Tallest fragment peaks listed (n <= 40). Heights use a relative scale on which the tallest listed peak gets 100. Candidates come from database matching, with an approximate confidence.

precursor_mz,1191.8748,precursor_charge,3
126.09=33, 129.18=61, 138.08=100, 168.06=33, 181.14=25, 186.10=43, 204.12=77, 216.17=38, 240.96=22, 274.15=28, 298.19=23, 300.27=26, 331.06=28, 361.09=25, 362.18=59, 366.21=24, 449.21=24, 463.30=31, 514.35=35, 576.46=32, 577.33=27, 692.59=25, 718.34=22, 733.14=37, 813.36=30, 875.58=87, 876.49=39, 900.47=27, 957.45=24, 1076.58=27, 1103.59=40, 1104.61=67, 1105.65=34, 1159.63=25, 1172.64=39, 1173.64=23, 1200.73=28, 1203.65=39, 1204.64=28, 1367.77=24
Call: no peptide assigned
Neutral mass: 3572.603 Da

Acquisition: Sampled organism(s): Mus musculus. Acquired on Orbitrap Fusion Lumos. Fragment m/z values are accurate only to about 0.5.